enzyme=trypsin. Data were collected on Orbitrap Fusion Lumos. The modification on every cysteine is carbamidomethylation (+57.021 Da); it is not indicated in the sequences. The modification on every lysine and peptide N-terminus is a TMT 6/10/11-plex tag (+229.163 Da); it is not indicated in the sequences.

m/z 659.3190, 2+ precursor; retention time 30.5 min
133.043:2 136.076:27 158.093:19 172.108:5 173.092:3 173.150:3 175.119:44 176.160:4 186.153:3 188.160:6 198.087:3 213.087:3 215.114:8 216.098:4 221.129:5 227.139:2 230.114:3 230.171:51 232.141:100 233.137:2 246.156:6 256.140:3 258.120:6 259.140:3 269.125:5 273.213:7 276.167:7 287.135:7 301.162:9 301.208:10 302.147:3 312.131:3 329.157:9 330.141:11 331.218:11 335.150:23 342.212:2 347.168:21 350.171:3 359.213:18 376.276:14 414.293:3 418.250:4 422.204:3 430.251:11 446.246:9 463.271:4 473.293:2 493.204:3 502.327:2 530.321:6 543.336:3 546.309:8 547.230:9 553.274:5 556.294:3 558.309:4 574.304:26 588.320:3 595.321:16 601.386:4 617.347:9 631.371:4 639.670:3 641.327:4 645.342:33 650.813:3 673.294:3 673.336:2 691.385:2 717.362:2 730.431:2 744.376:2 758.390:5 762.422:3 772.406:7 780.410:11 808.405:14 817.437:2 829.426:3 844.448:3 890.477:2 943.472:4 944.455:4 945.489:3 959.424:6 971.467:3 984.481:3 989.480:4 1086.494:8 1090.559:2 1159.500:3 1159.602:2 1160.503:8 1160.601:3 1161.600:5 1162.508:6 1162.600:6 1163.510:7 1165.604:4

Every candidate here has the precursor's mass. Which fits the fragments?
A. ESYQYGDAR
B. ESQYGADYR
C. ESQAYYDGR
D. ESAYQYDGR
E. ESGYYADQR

Answer: C
Matched b and y fragment ions: 5 for A, 5 for B, 12 for C, 9 for D and 4 for E.

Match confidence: high
Peak annotations: immonium Y at 136.076 | y1-NH3 at 158.093 | y1 at 175.119 | internal SQ-H2O at 198.087 | y2-NH3 at 215.114 | internal SQ at 216.098 | cleaved tag at 230.171 | y2 at 232.141 | internal SQA-H2O at 269.125 | internal SQA at 287.135 | y3-H2O at 329.157 | y3-NH3 at 330.141 | a1 at 331.218 | y3 at 347.168 | b1 at 359.213 | a2 at 418.250 | b2 at 446.246 | y4-NH3 at 493.204 | a3 at 546.309 | b3-H2O at 556.294 | b3 at 574.304 | a4 at 617.347 | b4 at 645.342 | y5 at 673.294 | a5 at 780.410 | b5 at 808.405 | a6 at 943.472 | y8 at 959.424 | b6 at 971.467 | b7 at 1086.494